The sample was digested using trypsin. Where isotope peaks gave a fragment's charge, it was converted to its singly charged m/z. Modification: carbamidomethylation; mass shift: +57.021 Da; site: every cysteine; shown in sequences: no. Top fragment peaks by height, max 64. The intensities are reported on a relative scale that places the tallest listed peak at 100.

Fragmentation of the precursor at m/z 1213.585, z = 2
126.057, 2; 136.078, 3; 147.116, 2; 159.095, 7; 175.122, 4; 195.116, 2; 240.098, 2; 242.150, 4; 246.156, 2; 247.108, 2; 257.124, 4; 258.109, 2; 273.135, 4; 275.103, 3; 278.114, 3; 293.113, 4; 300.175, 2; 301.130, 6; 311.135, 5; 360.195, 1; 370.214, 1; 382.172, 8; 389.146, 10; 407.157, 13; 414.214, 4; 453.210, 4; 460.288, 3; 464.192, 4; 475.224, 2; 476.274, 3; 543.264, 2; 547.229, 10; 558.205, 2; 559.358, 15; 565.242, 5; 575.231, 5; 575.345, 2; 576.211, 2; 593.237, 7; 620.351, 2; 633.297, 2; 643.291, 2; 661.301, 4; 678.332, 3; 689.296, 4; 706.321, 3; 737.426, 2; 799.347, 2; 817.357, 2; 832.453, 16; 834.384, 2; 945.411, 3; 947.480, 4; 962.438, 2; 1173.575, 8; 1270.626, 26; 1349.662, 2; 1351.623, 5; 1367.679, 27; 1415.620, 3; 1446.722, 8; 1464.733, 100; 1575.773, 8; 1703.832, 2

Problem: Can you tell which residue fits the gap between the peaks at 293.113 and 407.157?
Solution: The step is 114.044; asparagine (N) has residue mass 114.043 and matches it.

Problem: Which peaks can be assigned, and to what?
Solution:
| m/z | ion |
|---|---|
| 246.156 | y2 +AR |
| 460.288 | y4 +TI |
| 559.358 | y5 +V |
| 832.453 | y8 +SAD |
| 947.480 | y9 +D |
| 1173.575 | y11 +PE |
| 1270.626 | y12 +P |
| 1367.679 | y13 +P |
| 1464.733 | y14 +P |
| 293.113 | b2 +EY |
| 407.157 | b3 +N |
| 593.237 | b4 +W |
| 706.321 | b5 +L |
| 834.384 | b6 +Q |
| 962.438 | b7 +Q |
| 1349.662 | y13-H2O |
| 1446.722 | y14-H2O |
| 1575.773 | y15-NH3 |
| 1703.832 | y16-NH3 |
| 275.103 | b2-H2O |
| 389.146 | b3-H2O |
| 575.231 | b4-H2O |
| 576.211 | b4-NH3 |
| 689.296 | b5-NH3 |
| 817.357 | b6-NH3 |
| 945.411 | b7-NH3 |
| 565.242 | a4 |
| 242.150 | internal LQ |
| 257.124 | internal QQ |
| 273.135 | internal NW-CO |
| 278.114 | internal YN |
| 301.130 | internal NW |
| 414.214 | internal NWL |
| 464.192 | internal YNW |
| 159.095 | imm. W |

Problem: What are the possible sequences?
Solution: EYNWLQQPPPPEDSADVTIAR (prob. 99%)

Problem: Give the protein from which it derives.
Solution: Uncharacterized protein LOC118277740 isoform X1 (LOC118277740, A0A9R0DRX0, Spodoptera frugiperda), residues 817 to 837 (other genes whose proteins hold it: 2).

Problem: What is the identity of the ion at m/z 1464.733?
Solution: The peak at m/z 1464.733 is the ion y14, which here means the last 14 residues (PPPPEDSADVTIAR), charge 1+.

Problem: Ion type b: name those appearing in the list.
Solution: b2, b3, b4, b5, b6 and b7.